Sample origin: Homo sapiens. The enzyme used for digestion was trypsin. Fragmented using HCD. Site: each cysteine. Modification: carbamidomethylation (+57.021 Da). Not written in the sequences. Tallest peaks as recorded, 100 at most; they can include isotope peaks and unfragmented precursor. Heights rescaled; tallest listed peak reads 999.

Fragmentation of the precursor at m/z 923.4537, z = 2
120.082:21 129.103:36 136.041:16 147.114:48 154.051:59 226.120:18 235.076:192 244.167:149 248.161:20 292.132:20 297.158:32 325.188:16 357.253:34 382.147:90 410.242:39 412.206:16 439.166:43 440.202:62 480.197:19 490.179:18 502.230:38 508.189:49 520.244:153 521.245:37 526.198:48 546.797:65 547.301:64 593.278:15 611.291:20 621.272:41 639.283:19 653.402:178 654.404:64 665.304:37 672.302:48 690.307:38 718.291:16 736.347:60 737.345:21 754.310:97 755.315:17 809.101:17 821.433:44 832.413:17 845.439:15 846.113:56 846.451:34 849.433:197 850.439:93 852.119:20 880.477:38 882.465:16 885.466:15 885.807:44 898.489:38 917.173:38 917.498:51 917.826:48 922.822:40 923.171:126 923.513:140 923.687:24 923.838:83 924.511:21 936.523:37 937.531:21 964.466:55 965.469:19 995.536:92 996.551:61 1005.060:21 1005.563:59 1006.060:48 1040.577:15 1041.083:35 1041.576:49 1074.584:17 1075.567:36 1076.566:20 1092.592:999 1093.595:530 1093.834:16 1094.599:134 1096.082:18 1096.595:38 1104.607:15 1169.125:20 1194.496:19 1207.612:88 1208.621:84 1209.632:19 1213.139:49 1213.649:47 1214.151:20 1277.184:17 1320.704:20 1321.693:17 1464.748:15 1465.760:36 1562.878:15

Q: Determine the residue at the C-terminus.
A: K = lysine.

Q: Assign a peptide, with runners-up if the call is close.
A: SM[+15.9949]FGSLDPPNMPQALPK
Conf.: near certain, 99%

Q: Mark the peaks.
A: 147.114: y1, 244.167: y2, 357.253: y3, 653.402: y6, 898.489: y8, 995.536: y9, 1092.592: y10, 546.797: y10^2, 1207.612: y11, 1320.704: y12, 1464.748: y14, 235.076: b2, 382.147: b3, 439.166: b4, 526.198: b5, 639.283: b6, 754.310: b7, 129.103: y1-18, 1075.567: y10-17, 508.189: b5-18, 621.272: b6-18, 611.291: a6, 226.120: int PQ, 292.132: int FGS, 297.158: int PQA, 410.242: int PQAL, 120.082: immonium F, 547.301: y10^2+i, 654.404: y6+i, 755.315: b7+i, 1076.566: y10-17+i, 1093.595: y10+i, 1094.599: y10+2i, 1208.621: y11+i, 1209.632: y11+2i

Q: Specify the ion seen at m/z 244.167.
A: The annotation at m/z 244.167 is y2, which stands for the last 2 residues (PK), charge 1+.

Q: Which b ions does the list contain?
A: b2, b3, b4, b5, b6 and b7.

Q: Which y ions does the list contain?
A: y1, y2, y3, y6, y8, y9, y10, y11, y12 and y14.